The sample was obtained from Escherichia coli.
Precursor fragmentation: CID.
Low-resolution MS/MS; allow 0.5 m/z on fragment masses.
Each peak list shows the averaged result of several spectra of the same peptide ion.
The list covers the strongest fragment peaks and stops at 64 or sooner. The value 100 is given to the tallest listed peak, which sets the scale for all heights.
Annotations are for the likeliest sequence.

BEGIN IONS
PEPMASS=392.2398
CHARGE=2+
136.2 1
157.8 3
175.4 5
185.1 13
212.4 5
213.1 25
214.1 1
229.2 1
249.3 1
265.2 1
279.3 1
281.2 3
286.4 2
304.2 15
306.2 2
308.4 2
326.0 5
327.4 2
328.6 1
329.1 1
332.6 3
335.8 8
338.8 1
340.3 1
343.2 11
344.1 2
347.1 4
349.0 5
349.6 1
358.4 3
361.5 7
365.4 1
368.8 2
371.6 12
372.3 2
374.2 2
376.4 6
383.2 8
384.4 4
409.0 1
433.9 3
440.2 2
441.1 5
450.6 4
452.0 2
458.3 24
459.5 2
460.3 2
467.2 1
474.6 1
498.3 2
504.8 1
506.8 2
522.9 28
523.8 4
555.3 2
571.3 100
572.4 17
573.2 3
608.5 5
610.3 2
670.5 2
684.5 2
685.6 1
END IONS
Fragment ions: a2 (185.1) | b2 (213.1) | y3 (343.2) | precursor-H2O^2+ (383.2) | y4 (458.3) | y5 (571.3) | y5 isotope (572.4) | y6 (684.5)
Sequence: VLLDPAR [85%]; else VILDPAR [10%]
Share of listed intensity explained: 51%
Bond coverage: 4 of 6
Order taken from the database: P5-R7